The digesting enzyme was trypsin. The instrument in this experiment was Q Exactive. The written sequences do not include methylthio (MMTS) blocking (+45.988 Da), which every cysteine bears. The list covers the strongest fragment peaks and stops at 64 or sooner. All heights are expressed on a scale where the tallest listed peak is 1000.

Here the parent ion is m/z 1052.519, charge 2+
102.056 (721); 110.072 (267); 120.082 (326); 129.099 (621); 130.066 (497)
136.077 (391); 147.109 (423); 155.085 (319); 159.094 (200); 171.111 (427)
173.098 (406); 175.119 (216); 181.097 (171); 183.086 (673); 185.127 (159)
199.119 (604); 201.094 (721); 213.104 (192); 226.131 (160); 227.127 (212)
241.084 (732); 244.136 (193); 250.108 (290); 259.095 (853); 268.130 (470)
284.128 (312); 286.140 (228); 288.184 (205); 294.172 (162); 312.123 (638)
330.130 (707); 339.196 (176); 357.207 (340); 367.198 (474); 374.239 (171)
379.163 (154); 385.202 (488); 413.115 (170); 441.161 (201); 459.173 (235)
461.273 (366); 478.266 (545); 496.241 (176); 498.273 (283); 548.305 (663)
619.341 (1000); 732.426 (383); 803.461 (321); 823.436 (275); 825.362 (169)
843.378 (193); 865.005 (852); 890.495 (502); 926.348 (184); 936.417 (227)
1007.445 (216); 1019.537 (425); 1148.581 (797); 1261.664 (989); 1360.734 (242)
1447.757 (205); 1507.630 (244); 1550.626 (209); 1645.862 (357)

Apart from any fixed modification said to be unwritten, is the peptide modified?
No.

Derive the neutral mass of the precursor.
Take the m/z, subtract 1.00728, multiply what remains by 2, and you get 2103.023 Da.

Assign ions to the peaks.
374.239	y3 +NLK
461.273	y4 +S
548.305	y5 +S
619.341	y6 +A
732.426	y7 +I
803.461	y8 +A
890.495	y9 +S
1019.537	y10 +E
1148.581	y11 +E
1261.664	y12 +I
1360.734	y13 +V
1447.757	y14 +S
1645.862	y16 +PT
823.436	y16++
330.130	b3 +EAE
459.173	b4 +E
843.378	b8
312.123	b3-H2O
441.161	b4-H2O
825.362	b8-H2O
102.056	a1
185.127	internal-AI
241.084	internal-EE-H2O
259.095	internal-EE
268.130	internal-PTS-H2O
286.140	internal-PTS

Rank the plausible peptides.
EAEEPTSVIEESAIASSNLK
Posterior probability: 98%

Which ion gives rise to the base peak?
m/z 619.341 is y6: the last 6 residues (ASSNLK), charge 1+.

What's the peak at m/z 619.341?
m/z 619.341 is labelled y6, which refers to the last 6 residues (ASSNLK), charge 1+.